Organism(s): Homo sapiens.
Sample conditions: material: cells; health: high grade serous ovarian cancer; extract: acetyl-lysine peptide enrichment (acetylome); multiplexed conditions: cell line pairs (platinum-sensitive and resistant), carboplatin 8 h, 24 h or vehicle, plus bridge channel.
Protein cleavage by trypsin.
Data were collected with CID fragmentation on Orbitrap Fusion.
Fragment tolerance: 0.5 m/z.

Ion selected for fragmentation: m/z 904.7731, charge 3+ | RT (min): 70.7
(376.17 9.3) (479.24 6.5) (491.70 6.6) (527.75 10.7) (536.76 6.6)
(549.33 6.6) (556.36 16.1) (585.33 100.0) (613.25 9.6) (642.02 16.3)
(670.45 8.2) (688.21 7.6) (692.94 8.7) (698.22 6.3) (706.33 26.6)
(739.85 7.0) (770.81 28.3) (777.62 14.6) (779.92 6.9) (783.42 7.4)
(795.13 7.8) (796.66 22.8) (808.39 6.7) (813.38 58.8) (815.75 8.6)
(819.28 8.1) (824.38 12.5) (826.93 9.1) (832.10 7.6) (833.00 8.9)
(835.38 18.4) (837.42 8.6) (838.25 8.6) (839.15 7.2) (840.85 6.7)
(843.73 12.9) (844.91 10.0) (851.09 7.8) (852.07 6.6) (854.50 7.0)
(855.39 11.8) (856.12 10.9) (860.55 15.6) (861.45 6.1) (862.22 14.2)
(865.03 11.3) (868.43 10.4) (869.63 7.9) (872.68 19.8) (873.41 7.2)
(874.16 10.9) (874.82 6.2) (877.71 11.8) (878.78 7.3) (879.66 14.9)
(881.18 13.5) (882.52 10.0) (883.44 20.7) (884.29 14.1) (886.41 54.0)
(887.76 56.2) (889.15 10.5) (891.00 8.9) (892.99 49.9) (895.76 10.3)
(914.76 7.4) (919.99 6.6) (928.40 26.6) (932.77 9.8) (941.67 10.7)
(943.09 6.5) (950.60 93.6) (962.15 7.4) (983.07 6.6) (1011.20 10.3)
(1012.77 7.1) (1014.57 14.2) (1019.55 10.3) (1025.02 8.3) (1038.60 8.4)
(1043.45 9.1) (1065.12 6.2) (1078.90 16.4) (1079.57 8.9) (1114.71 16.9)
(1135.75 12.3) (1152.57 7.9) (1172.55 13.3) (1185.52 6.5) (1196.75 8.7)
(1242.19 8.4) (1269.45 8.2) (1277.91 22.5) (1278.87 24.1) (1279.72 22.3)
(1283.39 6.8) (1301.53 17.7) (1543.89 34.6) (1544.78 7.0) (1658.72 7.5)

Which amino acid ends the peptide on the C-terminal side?
It is arginine (R).

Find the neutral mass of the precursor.
By the relation M = (m/z − 1.00728) × 3, M is 2711.297 Da.

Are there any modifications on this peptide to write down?
Modified: yes (a TMT 6/10/11-plex tag on the N-terminus and acetylation on K3).

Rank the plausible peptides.
* [+229.1629]-NVK[+42.0106]GIRDDIEEEDDQEAYFR [99%]

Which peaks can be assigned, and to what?
b7^2 = 527.75 | y4 = 556.36 | a3 or b8^2 = 585.33 | b3 = 613.25 | b9^2 = 642.02 | b4 = 670.45 | b10^2 = 706.33 | b11^2 = 770.81 | b5 = 783.42 | y6 = 813.38 | b12^2 = 835.38 | y14^2 = 887.76 | b13^2 = 892.99 | y7 = 928.40 | b14-18^2 = 941.67 | b14^2 = 950.60 | b15^2 = 1014.57 | y8 = 1043.45 | b16^2 = 1078.90 | b17^2 = 1114.71 | y18^2 = 1135.75 | b8-17 = 1152.57 | y9 = 1172.55 | y19^2 = 1185.52 | b19^2 = 1269.45 | y10 = 1301.53 | y13 = 1658.72